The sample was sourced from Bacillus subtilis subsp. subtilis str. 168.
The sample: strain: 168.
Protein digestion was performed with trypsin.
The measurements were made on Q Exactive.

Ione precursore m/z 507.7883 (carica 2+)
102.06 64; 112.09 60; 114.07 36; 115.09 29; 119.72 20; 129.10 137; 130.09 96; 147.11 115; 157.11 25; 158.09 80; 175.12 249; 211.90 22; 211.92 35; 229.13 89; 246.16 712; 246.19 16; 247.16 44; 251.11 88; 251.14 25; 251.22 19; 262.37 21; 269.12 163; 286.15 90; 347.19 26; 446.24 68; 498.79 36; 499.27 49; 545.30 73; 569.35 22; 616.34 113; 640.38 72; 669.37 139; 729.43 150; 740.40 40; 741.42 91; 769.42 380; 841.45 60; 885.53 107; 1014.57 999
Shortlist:
#1 ERIAVAEAR (prob. 0.99)
Modifications: none
Error: +0.3 ppm
Bonds covered: 8 of 8
Residues whose order the peaks leave open: none
Fragment matches:
102.06 64 = a(1); 112.09 60 = immonium R-NH3; 114.07 36 = ?; 115.09 29 = ?; 119.72 20 = ?; 129.10 137 = ?; 130.09 96 = ?; 147.11 115 = ?; 157.11 25 = y(1)-H2O; 158.09 80 = y(1)-NH3; 175.12 249 = y(1); 211.90 22 = ?; 211.92 35 = ?; 229.13 89 = y(2)-NH3; 246.16 712 = y(2); 246.19 16 = ?; 247.16 44 = ?; 251.11 88 = ?; 251.14 25 = ?; 251.22 19 = ?; 262.37 21 = ?; 269.12 163 = b(2)-NH3; 286.15 90 = b(2); 347.19 26 = ?; 446.24 68 = y(4); 498.79 36 = ?; 499.27 49 = precursor-NH3++; 545.30 73 = y(5); 569.35 22 = ?; 616.34 113 = y(6); 640.38 72 = b(6); 669.37 139 = ?; 729.43 150 = y(7); 740.40 40 = ?; 741.42 91 = ?; 769.42 380 = b(7); 841.45 60 = ?; 885.53 107 = y(8); 1014.57 999 = precursor